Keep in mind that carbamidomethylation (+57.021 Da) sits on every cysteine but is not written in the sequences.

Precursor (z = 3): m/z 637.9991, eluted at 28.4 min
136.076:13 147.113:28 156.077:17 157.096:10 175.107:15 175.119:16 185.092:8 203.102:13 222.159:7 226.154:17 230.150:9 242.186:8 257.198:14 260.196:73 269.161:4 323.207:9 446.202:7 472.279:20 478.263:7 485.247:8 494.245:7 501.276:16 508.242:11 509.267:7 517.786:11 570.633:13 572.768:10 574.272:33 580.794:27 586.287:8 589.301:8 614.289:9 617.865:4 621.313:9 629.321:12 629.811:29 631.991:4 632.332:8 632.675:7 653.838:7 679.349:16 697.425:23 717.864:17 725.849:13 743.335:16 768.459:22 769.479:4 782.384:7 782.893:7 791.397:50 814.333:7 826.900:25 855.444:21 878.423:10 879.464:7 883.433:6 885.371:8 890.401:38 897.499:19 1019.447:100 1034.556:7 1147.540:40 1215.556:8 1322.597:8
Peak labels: y1 +K (147.113) | y2 +I (260.196) | y4 +PD (472.279) | y6 +PK (697.425) | y7 +A (768.459) | y8 +E (897.499) | y9 +H (1034.556) | y9^2+ (517.786) | y13^2+ (717.864) | y14^2+ +F (791.397) | y15^2+ +K (855.444) | y15^3+ (570.633) | b2 +TT (203.102) | b4 +KF (478.263) | b8 (878.423) | b9^2+ +H (508.242) | b10^2+ +E (572.768) | b11 +A (1215.556) | b15^2+ (826.900) | b16^2+ +I (883.433) | y2-H2O (242.186) | y9-NH3^2+ (509.267) | y14-H2O^2+ (782.384) | y14-NH3^2+ (782.893) | b2-H2O (185.092) | b3-H2O^2+ (157.096) | b5-H2O (589.301) | a2 (175.107) | prec-H2O^3+ (631.991) | prec-NH3^3+ (632.332) | PK internal (226.154) | TK internal (230.150) | PKP internal (323.207)
Leading candidate: TTKFEEAAHEAPKPDIK (0.99)
Elemental formula: C85H134N22O28
Calculated mass: 1910.9738 Da
Precursor error: +0.9 ppm
Matched intensity: 50%
Bond coverage: 10 of 16
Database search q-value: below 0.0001
Measured neutral mass: 1910.975 Da
Probably mixed in: KKEFEEFYR [z=2] - y1 (175.119) | b2 (257.198) | y3 (485.247) | y4 (614.289) | y5 (743.335) | y6 (890.401) | y7 (1019.447) | y8 (1147.540)

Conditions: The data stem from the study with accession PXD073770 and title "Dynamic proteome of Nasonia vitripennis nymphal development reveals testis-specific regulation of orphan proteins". The sample material stems from Nasonia vitripennis. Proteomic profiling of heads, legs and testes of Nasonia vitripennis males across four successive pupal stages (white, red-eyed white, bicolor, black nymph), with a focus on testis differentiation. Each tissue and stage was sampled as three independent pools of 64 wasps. Proteins were cut into peptides with trypsin. Data were collected on Q Exactive HF.